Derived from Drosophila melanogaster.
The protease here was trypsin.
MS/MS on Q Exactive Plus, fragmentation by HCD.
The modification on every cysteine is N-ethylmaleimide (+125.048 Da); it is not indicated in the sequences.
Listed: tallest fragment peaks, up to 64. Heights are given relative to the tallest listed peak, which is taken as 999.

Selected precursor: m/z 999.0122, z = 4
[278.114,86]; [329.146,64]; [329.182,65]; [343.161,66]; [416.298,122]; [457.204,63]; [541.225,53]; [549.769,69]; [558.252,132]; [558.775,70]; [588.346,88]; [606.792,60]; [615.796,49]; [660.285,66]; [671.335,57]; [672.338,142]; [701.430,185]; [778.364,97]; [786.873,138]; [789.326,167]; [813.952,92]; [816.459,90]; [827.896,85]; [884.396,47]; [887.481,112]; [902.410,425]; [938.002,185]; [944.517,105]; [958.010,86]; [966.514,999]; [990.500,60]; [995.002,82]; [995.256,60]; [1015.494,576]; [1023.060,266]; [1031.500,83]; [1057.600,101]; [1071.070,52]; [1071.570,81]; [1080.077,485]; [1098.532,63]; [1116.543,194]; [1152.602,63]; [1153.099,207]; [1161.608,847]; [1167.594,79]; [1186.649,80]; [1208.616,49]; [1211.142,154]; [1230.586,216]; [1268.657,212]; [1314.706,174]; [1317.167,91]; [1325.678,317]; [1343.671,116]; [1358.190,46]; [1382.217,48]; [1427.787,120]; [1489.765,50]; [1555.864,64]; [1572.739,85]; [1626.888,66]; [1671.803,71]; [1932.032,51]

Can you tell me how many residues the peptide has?
Peptide length = 35 residues.

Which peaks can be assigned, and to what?
278.114 = int. YN, 329.146 = int. NDV, 329.182 = int. ITN, 343.161 = int. LND, 416.298 = y_3, 457.204 = int. NLND, 549.769 = b_10-H2O++, 558.775 = b_10++, 588.346 = y_5, 606.792 = b_11-H2O++, 615.796 = b_11++, 660.285 = b_6, 672.338 = b_12++, 701.430 = y_6, 778.364 = b_14-NH3++, 786.873 = b_14++, 789.326 = b_7, 813.952 = y_14++, 816.459 = y_7, 827.896 = b_15-NH3++, 884.396 = b_8-H2O, 887.481 = y_15++, 902.410 = b_8, 938.002 = y_16++, 944.517 = y_8, 966.514 = y_17++, 1015.494 = b_9, 1023.060 = y_18++, 1031.500 = b_18++, 1057.600 = y_9, 1071.070 = y_19-H2O++, 1071.570 = y_19-NH3++, 1080.077 = y_19++, 1098.532 = b_10-H2O, 1116.543 = b_10, 1152.602 = y_20-H2O++, 1153.099 = y_20-NH3++, 1161.608 = y_20++, 1186.649 = y_10, 1211.142 = y_21++, 1230.586 = b_11, 1268.657 = y_22++, 1314.706 = y_11, 1317.167 = y_23-NH3++, 1325.678 = y_23++, 1343.671 = b_12, 1382.217 = y_24++, 1427.787 = y_12, 1489.765 = y_26++, 1572.739 = b_14, 1626.888 = y_14, 1671.803 = b_15, 1932.032 = y_17

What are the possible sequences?
1. KTDGEEELITNLNDVYNLGTFAQIQELQDLGDKLR	confident

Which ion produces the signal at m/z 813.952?
m/z 813.952 is labelled y_14++, which refers to the last 14 residues (AQIQELQDLGDKLR), charge 2+.